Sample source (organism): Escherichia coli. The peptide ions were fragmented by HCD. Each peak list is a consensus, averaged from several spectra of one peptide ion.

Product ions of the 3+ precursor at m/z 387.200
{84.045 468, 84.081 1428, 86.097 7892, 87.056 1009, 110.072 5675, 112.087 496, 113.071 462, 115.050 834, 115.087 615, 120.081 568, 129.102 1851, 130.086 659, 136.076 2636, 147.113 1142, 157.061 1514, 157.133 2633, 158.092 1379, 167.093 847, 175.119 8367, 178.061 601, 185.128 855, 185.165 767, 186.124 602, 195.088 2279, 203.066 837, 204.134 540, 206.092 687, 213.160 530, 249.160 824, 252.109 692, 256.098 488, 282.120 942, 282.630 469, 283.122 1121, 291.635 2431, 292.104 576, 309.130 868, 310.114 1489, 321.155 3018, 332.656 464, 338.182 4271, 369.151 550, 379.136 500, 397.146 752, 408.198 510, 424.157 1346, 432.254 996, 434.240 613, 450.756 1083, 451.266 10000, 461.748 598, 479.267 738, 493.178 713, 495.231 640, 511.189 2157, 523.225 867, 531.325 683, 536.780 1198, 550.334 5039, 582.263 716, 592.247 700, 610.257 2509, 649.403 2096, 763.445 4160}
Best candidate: SN[Deamidated]GHNVVIYR - 0.99
Elemental formula: C50H78N16O16; Theoretical neutral mass: 1158.5782 Da; Share of listed intensity explained: 75%; Bonds covered: 9 of 9; Protein match: Bifunctional protein TrpGD (trpGD, P00904); Position in protein: 23-32; Order not shown by the fragments: none
Annotation: 175.119 -> y1 | 338.182 -> y2 | 451.266 -> y3 | 550.334 -> y4 | 649.403 -> y5 | 763.445 -> y6 | 450.756 -> y7++ | 479.267 -> y8++ | 536.780 -> y9++ | 203.066 -> b2 | 397.146 -> b4 | 511.189 -> b5 | 256.098 -> b5++ | 610.257 -> b6 | 158.092 -> y1-NH3 | 321.155 -> y2-NH3 | 434.240 -> y3-NH3 | 379.136 -> b4-H2O | 493.178 -> b5-H2O | 592.247 -> b6-H2O | 369.151 -> a4 | 582.263 -> a6 | 167.093 -> int(GH-CO) | 185.165 -> int(VI-CO) | 195.088 -> int(GH) | 213.160 -> int(VI) | 252.109 -> int(HN) | 309.130 -> int(GHN) | 310.114 -> int(N[Deamidated]GH) | 408.198 -> int(GHNV) | 424.157 -> int(N[Deamidated]GHN) | 86.097 -> imm(L/I) | 87.056 -> imm(N) | 110.072 -> imm(H) | 112.087 -> imm(R-NH3) | 136.076 -> imm(Y)